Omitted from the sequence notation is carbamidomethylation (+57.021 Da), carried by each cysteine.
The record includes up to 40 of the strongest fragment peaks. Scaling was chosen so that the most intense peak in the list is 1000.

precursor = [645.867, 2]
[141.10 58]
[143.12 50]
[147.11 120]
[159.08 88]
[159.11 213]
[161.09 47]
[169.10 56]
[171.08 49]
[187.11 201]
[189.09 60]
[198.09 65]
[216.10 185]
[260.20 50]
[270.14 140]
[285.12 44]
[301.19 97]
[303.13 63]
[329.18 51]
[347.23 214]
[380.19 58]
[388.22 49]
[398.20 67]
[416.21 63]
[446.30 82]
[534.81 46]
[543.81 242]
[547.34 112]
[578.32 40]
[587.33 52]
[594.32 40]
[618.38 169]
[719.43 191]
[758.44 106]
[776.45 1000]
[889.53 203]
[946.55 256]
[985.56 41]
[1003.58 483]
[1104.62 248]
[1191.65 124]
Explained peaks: y1 = 147.11; internal TG = 159.08; a2 = 159.11; internal ST-CO = 161.09; b2-H2O = 169.10; internal ST-H2O = 171.08; b2 = 187.11; internal ST = 189.09; internal TGG-H2O = 198.09; internal TGG = 216.10; y2 = 260.20; b3-H2O = 270.14; internal STGG = 303.13; internal TGGL = 329.18; y3 = 347.23; y4 = 446.30; y12-H2O++ = 543.81; y5 = 547.34; y13-H2O++ = 587.33; y6 = 618.38; y7 = 719.43; y8-H2O = 758.44; y8 = 776.45; y9 = 889.53; y10 = 946.55; y11-H2O = 985.56; y11 = 1003.58; y12 = 1104.62; y13 = 1191.65
Proposed peptides: {"VSTGGLGTATVSIK": "99%"}
Modified residues: none
Formula: C55H99N15O20
Peptide ends: one end was not made by the enzyme
Order not shown by the fragments: none

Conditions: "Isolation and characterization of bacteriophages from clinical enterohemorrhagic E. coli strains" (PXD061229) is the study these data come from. Eight temperate bacteriophages isolated from clinical enterohemorrhagic E. coli isolates were characterized by genome sequencing, electron microscopy and receptor identification. Proteomics of CsCl-purified phage particles confirmed which predicted phage proteins are present in the virions. Each run is one purified phage. Sample conditions: organism: Escherichia phage; strain: phi296; material: CsCl-purified phage particles; shiga toxin gene: absent. Digestion of the proteins employed trypsin. Spectra were acquired by HCD fragmentation; the instrument was Orbitrap Fusion Lumos.